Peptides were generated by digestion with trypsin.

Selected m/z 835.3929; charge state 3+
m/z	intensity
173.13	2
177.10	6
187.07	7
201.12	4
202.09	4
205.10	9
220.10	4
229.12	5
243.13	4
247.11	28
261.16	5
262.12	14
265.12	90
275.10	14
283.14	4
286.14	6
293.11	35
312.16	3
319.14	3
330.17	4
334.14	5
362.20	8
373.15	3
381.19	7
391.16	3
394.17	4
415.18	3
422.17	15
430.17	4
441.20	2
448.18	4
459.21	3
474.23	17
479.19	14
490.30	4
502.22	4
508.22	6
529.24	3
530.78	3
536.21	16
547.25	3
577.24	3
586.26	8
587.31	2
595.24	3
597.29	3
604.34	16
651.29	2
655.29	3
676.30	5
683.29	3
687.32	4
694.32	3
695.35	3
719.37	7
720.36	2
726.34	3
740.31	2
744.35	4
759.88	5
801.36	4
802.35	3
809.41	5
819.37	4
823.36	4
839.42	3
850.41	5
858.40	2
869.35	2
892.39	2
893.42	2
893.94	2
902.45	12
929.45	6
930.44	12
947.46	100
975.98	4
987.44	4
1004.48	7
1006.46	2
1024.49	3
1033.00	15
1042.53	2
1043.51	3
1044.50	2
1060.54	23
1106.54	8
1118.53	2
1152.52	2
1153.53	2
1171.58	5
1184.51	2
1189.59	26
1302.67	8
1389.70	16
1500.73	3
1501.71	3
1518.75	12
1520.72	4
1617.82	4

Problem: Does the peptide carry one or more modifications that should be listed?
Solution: The answer is no.

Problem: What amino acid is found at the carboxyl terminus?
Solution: Residue: lysine (K).

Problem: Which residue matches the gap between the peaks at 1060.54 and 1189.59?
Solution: Delta = 129.05; match: glutamate (E) (residue mass 129.04).

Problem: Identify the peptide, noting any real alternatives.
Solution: EYFGGFGEVESIELPMDNKTNK [0.99]

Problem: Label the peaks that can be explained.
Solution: y2 261.16, y3 362.20, y4 490.30, y5 604.34, y6 719.37, y7 850.41, y8 947.46, y8²⁺ 474.23, y9 1060.54, y9²⁺ 530.78, y10 1189.59, y11 1302.67, y12 1389.70, y12²⁺ 695.35, y13 1518.75, y13²⁺ 759.88, y14 1617.82, y14²⁺ 809.41, y16²⁺ 902.45, y17²⁺ 975.98, y18²⁺ 1004.48, y19²⁺ 1033.00, y20²⁺ 1106.54, b2 293.11, y8-H2O 929.45, y8-NH3 930.44, y9-H2O 1042.53, y9-NH3 1043.51, y10-H2O 1171.58, y13-H2O 1500.73, y13-NH3 1501.71, y16-NH3²⁺ 893.94, y19-NH3²⁺ 1024.49, b2-H2O 275.10, b3-H2O 422.17, b4-H2O 479.19, b5-H2O 536.21, b6-H2O 683.29, b8-H2O 869.35, a2 265.12, internal-SI-CO 173.13, internal-FG-CO 177.10, internal-GE 187.07, internal-SI 201.12, internal-FG 205.10, internal-EV 229.12, internal-IE 243.13, internal-FGG 262.12, internal-GEV 286.14, internal-ESI-H2O 312.16, internal-GGFG 319.14, internal-ESI 330.17, internal-FGE 334.14, internal-GFGE 391.16, internal-GEVE 415.18, internal-ESIE 459.21, internal-PMDNK 586.26, internal-PMDNKT 687.32

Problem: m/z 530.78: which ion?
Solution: The peak at m/z 530.78 belongs to y9²⁺, i.e. the last 9 residues (LPMDNKTNK), charge 2+.